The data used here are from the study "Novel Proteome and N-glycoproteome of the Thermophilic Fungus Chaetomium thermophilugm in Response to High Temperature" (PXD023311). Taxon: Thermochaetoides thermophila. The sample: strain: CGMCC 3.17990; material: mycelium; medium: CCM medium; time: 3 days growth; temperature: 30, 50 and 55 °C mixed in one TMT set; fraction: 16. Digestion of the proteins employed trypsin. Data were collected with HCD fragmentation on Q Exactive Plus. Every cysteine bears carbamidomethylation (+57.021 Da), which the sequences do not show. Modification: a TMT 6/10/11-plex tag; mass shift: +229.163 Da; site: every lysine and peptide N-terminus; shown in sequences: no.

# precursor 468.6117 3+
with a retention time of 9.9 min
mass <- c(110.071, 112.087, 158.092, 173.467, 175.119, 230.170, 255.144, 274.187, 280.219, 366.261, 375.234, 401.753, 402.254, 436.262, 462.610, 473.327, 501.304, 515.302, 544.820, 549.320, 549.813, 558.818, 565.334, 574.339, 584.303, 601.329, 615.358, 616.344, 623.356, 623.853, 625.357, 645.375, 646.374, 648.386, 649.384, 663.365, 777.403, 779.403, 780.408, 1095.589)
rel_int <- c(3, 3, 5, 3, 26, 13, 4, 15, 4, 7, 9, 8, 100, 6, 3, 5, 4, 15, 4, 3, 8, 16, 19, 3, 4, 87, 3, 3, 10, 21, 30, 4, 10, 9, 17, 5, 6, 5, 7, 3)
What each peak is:
m/z 175.119: y1 +R
m/z 375.234: y3 +SI
m/z 601.329: y5 +PE
m/z 402.254: b3^2+ +KTD
m/z 515.302: b5^2+ +PE
m/z 558.818: b6^2+ +S
m/z 615.358: b7^2+ +I
m/z 158.092: y1-NH3
m/z 584.303: y5-NH3
m/z 549.813: b6-H2O^2+
m/z 462.610: precursor-H2O^3+
m/z 112.087: immonium R-NH3
m/z 230.170: whole tag
Putative IDs:
#1 KTDPESIR [0.95]
Modifications: only the fixed ones | Matched intensity: 57% | Cleavages seen: 4 of 7 | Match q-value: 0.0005 | Species: Chaetomium thermophilum | Observed mass: 1402.813 Da